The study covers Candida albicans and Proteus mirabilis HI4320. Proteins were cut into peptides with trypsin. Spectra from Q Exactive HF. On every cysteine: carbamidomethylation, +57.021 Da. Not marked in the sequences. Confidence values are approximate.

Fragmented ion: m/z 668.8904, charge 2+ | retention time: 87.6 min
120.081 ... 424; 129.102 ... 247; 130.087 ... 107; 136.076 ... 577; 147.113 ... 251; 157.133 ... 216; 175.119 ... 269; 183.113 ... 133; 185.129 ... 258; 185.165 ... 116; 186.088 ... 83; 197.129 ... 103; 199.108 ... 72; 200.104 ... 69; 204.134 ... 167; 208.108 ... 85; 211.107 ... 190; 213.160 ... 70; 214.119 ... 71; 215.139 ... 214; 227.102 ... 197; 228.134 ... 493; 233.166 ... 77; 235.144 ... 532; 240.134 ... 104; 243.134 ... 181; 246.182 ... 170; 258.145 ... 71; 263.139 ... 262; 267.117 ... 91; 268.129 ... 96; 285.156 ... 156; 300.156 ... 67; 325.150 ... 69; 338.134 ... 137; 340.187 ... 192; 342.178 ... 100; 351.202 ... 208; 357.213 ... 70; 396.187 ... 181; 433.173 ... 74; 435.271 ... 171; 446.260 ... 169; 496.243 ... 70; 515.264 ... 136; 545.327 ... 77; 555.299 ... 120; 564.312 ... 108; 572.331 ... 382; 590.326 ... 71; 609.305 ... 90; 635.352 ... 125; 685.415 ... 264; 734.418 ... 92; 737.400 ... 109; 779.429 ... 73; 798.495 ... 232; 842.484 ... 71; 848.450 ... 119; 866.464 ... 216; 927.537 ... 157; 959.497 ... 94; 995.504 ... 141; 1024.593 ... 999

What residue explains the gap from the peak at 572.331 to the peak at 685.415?
The interval measures 113.084 and matches leucine or isoleucine (L/I), residue mass 113.084.

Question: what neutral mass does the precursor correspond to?
The calculation (m/z − 1.00728) × 2 returns 1335.766 Da.

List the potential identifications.
IAQPELIHFIR (0.99)

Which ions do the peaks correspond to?
175.119  y1
435.271  y3
572.331  y4
685.415  y5
798.495  y6
927.537  y7
1024.593  y8
185.129  b2
555.299  y4-NH3
157.133  a2
340.187  int. PEL
590.326  int. PELIH
737.400  int. PELIHF
120.081  immonium F
Probably co-isolated: YVVQNVANVFGK/2 at m/z 669.36, with y1 147.113, y2 204.134, b2 263.139, y3 351.202, y5 564.312, y6 635.352, y7 734.418